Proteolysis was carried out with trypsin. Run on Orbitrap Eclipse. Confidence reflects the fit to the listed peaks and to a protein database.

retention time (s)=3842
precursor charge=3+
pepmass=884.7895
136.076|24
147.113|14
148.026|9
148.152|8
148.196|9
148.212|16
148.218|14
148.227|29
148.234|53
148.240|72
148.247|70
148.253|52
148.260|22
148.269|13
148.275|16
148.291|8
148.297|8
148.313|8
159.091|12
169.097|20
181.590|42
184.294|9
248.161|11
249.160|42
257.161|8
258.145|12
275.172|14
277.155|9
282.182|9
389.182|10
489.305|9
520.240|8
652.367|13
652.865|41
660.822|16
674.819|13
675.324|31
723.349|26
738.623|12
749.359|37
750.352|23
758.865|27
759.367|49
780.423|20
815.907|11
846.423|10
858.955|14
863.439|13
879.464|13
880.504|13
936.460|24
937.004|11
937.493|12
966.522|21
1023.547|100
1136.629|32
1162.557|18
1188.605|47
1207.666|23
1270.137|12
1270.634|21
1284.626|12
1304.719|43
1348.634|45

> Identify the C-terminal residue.
Lysine, K.

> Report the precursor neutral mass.
2651.347 Da. Working: subtract the proton mass 1.00728 from the m/z, then multiply by 3.

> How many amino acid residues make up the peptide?
22 residues in total.

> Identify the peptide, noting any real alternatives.
IYDQM[Oxidation]LRPEWPALGSVQYTIQK
Match probability: 0.99
Runners-up: nothing close

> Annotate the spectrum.
* 147.113 = y1 +K
* 275.172 = y2 +Q
* 489.305 = y4 +TI
* 652.367 = y5 +Y
* 780.423 = y6 +Q
* 966.522 = y8 +SV
* 1023.547 = y9 +G
* 1136.629 = y10 +L
* 1207.666 = y11 +A
* 1304.719 = y12 +P
* 652.865 = y12 2+
* 858.955 = y15 2+ +PEW
* 937.004 = y16 2+ +R
* 1188.605 = y20 2+
* 1270.137 = y21 2+ +Y
* 277.155 = b2 +IY
* 520.240 = b4 +DQ
* 936.460 = b7 +M[Oxidation]LR
* 1162.557 = b9 +PE
* 1348.634 = b10 +W
* 674.819 = b10 2+
* 723.349 = b11 2+ +P
* 758.865 = b12 2+ +A
* 257.161 = y2-H2O
* 258.145 = y2-NH3
* 750.352 = b12-NH3 2+
* 249.160 = a2
* 169.097 = internal-PA
* 282.182 = internal-PAL
* 389.182 = internal-QM[Oxidation]L
* 136.076 = imm Y
* 159.091 = imm W
* 759.367 = b12 2+ 13C
* 1270.634 = y21 2+ 13C

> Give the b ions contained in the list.
b2, b4, b7, b9, b10, b11 and b12.